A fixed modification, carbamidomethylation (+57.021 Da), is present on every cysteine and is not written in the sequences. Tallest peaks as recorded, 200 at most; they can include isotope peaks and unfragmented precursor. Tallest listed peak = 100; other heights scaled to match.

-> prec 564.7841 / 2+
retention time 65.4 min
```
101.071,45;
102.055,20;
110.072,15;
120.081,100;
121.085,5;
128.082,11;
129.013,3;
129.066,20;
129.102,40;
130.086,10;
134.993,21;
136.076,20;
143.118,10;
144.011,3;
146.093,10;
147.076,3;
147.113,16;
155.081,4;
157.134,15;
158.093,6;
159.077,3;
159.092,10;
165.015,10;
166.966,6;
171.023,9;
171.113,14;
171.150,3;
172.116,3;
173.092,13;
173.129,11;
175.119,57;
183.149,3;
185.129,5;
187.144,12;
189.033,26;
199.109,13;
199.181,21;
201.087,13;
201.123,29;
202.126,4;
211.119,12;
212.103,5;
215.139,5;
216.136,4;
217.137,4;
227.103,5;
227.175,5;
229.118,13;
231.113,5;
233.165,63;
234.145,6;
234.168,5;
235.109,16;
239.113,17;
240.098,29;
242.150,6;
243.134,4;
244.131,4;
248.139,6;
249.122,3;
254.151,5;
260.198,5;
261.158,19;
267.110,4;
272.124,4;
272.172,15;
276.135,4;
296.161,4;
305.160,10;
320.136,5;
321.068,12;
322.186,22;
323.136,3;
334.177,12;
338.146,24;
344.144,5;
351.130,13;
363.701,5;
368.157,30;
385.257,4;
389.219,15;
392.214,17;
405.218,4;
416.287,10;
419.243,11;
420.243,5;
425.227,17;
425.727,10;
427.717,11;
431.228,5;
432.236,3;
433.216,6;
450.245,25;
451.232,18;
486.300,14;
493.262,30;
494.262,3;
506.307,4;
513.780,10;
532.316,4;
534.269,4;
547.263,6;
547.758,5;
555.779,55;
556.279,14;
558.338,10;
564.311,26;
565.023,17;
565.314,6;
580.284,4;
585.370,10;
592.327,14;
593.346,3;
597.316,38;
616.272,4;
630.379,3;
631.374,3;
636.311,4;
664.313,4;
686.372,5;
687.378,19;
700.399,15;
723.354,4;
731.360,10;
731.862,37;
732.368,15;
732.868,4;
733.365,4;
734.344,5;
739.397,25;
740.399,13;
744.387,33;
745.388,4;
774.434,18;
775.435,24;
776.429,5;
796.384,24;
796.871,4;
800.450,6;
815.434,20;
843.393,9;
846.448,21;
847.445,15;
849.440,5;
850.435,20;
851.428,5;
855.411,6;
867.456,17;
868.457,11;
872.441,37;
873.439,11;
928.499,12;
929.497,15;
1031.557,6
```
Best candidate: QQQFFQFR - high
Modified residues: none | Molecular formula: C53H73N15O13 | Error: +2.1 ppm | Matched intensity: 28% | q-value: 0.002 | Protein's organism: Escherichia coli | Precursor neutral mass: 1127.554 Da | Specificity: one end was not made by the enzyme
Peak identities:
101.07  a1
120.08  imm F
121.09  imm F 13C
158.09  y1-NH3
175.12  y1
239.11  b2-H2O
240.10  b2-NH3
305.16  y2-NH3
322.19  y2
368.16  b3-NH3
432.24  y3-H2O
433.22  y3-NH3
450.25  y3
555.78  prec-H2O++
556.28  prec-H2O++ 13C
580.28  y4-NH3
597.32  y4
744.39  y5
745.39  y5 13C
855.41  y6-NH3
872.44  y6
873.44  y6 13C

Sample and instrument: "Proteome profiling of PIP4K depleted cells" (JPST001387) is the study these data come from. In terms of species, the sample is from Homo sapiens. Sample conditions: strain: U2OS; material: cells. Protease used: trypsin. Instrument = Q Exactive.